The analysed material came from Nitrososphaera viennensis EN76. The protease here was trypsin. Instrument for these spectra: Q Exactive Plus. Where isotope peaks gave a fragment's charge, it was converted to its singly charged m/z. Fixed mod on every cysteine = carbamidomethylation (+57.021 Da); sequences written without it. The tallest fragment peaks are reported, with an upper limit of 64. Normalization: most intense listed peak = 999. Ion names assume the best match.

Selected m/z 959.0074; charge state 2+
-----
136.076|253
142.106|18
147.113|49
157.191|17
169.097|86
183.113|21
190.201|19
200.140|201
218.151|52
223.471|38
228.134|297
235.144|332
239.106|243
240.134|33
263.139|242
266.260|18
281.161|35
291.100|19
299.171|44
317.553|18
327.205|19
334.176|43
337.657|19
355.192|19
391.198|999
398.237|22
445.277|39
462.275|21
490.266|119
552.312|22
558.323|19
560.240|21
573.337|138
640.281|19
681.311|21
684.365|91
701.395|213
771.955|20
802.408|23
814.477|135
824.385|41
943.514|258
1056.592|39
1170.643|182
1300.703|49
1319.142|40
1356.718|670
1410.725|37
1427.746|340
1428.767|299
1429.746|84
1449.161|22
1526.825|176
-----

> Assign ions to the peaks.
mz,ion
147.113,y1 +K
218.151,y2 +A
445.277,y4 +NL
573.337,y5 +Q
701.395,y6 +Q
814.477,y7 +I
943.514,y8 +E
1056.592,y9 +I
1170.643,y10 +N
1356.718,y12 +GE
1427.746,y13 +A
1526.825,y14 +V
263.139,b2 +YV
391.198,b3 +Q
490.266,b4 +V
200.140,y2-H2O
684.365,y6-NH3
1410.725,y13-NH3
235.144,a2
228.134,internal-VQ
299.171,internal-QVA
327.205,internal-VQV
398.237,internal-VQVA
136.076,Y immonium

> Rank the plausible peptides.
YVQVAGENIEIQQNLAK
Estimated probability: 99%
Also possible: nothing close